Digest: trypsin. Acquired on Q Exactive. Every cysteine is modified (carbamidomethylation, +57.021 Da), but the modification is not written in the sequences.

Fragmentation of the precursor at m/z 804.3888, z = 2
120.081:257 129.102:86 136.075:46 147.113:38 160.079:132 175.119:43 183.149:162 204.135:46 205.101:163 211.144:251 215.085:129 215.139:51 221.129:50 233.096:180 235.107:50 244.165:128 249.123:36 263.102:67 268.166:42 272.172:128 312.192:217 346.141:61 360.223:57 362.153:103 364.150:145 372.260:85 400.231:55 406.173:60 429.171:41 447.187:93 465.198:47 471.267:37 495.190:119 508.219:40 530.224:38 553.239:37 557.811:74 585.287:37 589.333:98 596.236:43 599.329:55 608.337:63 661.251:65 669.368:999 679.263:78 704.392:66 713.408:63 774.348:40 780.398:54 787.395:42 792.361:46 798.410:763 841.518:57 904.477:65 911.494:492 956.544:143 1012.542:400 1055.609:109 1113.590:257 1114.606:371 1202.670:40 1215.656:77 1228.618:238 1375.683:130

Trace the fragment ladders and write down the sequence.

The precursor m/z of 804.3888 at charge 2+ translates to a neutral mass of 1606.763 Da.

y series read C-terminus first; origin at water plus a proton (19.018):
y1 175.119: +156.101 = R
y2 272.172: +97.053 = P
y3 400.231: +128.059 = Q
y4 471.267: +71.036 = A
y6 669.368: +198.101 = a gap that could be P + T
y7 798.410: +129.042 = E
y8 911.494: +113.084 = L/I
y9 1012.542: +101.048 = T
y10 1113.590: +101.048 = T
y11 1228.618: +115.028 = D
y12 1375.683: +147.065 = F
Intact peptide (MH+) less the final y ion: 232.09 = a gap that could be M + T

In the b series, reading runs from the N-terminus and begins at a proton (1.007):
b2 233.096: +232.089 = a gap that could be M + T
b4 495.190: +262.094 = a gap that could be D + F, or M + M
b5 596.236: +101.046 = T

These steps get as far as (232.089 Da)FDTTLE(198.101 Da)AQPR, leaving the gaps open. Leu and Ile weigh the same, so both are written L.

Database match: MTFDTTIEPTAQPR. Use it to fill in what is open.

Gap 232.089 -> MT (232.088)
Gap 198.101 -> PT (198.100)
Calculated mass 1606.766 Da; observed 1606.763 Da.

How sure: 99%
Ion assignments: immonium F (120.081), y1 (175.119), a2 (205.101), b2-H2O (215.085), int. TI (215.139), int. TF-CO (221.129), b2 (233.096), int. FD-CO (235.107), int. TF (249.123), int. FD (263.102), y2 (272.172), int. TFD-H2O (346.141), b3-H2O (362.153), int. TFD (364.150), y3 (400.231), int. TFDT (465.198), y4 (471.267), b4 (495.190), b5 (596.236), y6 (669.368), y7-H2O (780.398), b7-H2O (792.361), y7 (798.410), y8 (911.494), y9 (1012.542), y10 (1113.590), y11 (1228.618), y12 (1375.683)